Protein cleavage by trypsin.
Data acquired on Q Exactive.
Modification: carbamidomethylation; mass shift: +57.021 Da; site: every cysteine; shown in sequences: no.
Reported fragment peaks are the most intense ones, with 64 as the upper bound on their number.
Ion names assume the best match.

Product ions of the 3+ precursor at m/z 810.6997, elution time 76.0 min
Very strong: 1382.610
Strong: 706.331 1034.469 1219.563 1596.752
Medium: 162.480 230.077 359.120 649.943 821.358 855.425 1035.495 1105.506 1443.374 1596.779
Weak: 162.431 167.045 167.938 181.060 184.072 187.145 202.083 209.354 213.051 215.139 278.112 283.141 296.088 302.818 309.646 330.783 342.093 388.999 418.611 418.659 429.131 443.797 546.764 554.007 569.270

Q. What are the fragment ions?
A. 569.270 = y5; 706.331 = y6; 821.358 = y7; 1034.469 = y9; 1105.506 = y10; 1219.563 = y11; 1382.610 = y12; 1596.752 = y14; 855.425 = y15++; 230.077 = b2; 359.120 = b3; 213.051 = b2-NH3; 342.093 = b3-NH3; 429.131 = b4-NH3; 202.083 = a2; 187.145 = internal TL-CO; 215.139 = internal TL; 278.112 = internal YN

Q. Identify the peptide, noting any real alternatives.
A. NDESSSTLTIYNANVDHAGMYK
ID confidence: 99%

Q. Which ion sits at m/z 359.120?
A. Peak m/z 359.120 -> b3: the first 3 residues (NDE), charge 1+.

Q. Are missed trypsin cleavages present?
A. No missed sites.

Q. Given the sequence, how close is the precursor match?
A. A theoretical m/z of 810.7008 puts the error at -1.3 ppm.